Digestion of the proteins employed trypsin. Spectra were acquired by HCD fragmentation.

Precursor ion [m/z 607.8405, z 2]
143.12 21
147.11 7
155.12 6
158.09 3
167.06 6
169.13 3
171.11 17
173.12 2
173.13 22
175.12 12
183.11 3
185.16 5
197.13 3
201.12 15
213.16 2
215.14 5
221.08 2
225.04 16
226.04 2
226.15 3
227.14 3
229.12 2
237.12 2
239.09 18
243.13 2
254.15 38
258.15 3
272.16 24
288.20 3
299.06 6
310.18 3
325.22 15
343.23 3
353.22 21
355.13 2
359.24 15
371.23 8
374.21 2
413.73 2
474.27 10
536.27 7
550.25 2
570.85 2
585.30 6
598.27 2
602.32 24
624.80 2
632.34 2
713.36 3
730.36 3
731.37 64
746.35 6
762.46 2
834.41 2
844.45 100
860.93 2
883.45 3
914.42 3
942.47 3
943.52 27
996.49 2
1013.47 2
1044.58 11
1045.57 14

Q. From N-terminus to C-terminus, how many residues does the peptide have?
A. A total of 11 residues.

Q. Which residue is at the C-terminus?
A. Arginine [R].

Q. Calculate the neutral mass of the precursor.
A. M = (m/z − 1.00728) × 2 = 1213.666 Da.

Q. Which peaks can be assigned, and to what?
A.
  175.12 y1+
  288.20 y2+
  359.24 y3+
  474.27 y4+
  602.32 y5+
  731.37 y6+
  844.45 y7+
  943.52 y8+
  1044.58 y9+
  171.11 b2+
  272.16 b3+
  371.23 b4+
  158.09 y1-NH3+
  585.30 y5-NH3+
  713.36 y6-H2O+
  254.15 b3-H2O+
  353.22 b4-H2O+
  143.12 a2+
  343.23 a4+
  173.13 TV-CO internal
  183.11 TV-H2O internal
  185.16 VI-CO internal
  197.13 LT-H2O internal
  201.12 TV internal
  213.16 VI internal
  215.14 LT internal
  243.13 IE internal

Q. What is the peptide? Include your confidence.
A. GLTVIEQDALR (confidence 99%)

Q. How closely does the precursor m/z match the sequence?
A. Taking 607.8406 as the calculated m/z, the error equals -0.2 ppm.

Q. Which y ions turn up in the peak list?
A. y1, y2, y3, y4, y5, y6, y7, y8 and y9.

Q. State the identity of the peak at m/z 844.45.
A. At m/z 844.45: y7+, corresponding to the last 7 residues (IEQDALR), charge 1+.

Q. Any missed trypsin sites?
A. No.